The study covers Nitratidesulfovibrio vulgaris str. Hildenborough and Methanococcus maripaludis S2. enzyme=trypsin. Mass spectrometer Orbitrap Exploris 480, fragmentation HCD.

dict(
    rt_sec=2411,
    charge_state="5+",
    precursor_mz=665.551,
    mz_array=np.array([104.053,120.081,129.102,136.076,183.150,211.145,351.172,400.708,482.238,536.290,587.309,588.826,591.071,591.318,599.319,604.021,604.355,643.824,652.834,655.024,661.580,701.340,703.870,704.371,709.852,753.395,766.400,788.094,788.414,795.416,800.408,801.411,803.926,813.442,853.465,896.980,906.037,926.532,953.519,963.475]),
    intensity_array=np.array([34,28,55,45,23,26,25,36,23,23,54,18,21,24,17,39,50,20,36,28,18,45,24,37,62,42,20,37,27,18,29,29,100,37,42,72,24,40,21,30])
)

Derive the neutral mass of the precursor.
M = (m/z − 1.00728) × 5 = 3322.719 Da.

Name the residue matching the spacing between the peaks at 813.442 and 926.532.
The observed gap, 113.090, agrees with the residue mass of leucine or isoleucine (L/I), 113.084.

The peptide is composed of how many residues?
29 residues in total.

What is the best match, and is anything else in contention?
1. NGTKYHVYPLMNLSVTVDDHLLGMTHVLR, very strong, 99%

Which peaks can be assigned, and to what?
813.44  y7
926.53  y8
703.87  y12²⁺
753.40  y13²⁺
803.93  y14²⁺
536.29  y14³⁺
853.47  y15²⁺
896.98  y16²⁺
953.52  y17²⁺
701.34  b6
351.17  b6²⁺
800.41  b7
400.71  b7²⁺
963.48  b8
482.24  b8²⁺
587.31  b10²⁺
652.83  b11²⁺
709.85  b12²⁺
766.40  b13²⁺
795.42  y7-H2O
643.82  b11-H2O²⁺
801.41  b14-NH3²⁺
183.15  int(PL-CO)
211.15  int(PL)
104.05  immonium M
136.08  immonium Y
704.37  y12²⁺+i

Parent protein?
Glutamate--tRNA ligase (gltX, Q6LYI0, Methanococcus maripaludis), residues 261 to 289.

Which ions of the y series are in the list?
y7, y8, y12, y13, y14, y15, y16 and y17.

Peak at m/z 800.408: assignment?
Identity of m/z 800.408: b7 - the first 7 residues (NGTKYHV), charge 1+.

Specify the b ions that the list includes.
b6, b7, b8, b10, b11, b12 and b13.